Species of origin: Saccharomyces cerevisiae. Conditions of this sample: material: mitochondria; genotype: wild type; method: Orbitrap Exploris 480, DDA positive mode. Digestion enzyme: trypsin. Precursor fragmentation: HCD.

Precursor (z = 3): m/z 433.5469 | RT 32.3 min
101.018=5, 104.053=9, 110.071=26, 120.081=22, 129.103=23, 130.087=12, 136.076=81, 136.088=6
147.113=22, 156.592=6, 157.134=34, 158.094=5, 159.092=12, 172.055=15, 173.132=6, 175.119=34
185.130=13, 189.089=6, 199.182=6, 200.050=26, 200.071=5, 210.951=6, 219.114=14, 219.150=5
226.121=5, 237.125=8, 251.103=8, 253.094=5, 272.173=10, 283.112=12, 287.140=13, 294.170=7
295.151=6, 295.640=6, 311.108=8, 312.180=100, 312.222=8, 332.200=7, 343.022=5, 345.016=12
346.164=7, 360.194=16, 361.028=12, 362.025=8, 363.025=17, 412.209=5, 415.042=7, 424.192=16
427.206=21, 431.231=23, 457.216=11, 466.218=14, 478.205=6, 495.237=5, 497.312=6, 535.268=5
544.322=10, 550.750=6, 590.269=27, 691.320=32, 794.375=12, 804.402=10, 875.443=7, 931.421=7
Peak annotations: 175.119 (y(1)), 312.180 (y(2)), 156.592 (y(2)^2+), 427.206 (y(3)), 590.269 (y(4)), 295.640 (y(4)^2+), 691.320 (y(5)), 346.164 (y(5)^2+), 804.402 (y(6)), 875.443 (y(7)), 311.108 (b(2)), 424.192 (b(3)), 495.237 (b(4)), 158.094 (y(1)-NH3), 294.170 (y(2)-H2O), 295.151 (y(2)-NH3), 360.194 (b(3)-CH4SO), 431.231 (b(4)-CH4SO), 283.112 (a(2)), 157.134 (int LA-CO), 185.130 (int LA), 253.094 (int DH), 104.053 (M immonium), 110.071 (H immonium), 136.076 (Y immonium)
Peptide candidates: {"M(ox)YLALTYDHR": "99%"}
PTMs: oxidation on M1 | Elemental formula: C58H87N15O17S | Cleavages seen: 8 of 9 | Neutral mass: 1297.619 Da | Order taken from the database: M1-Y2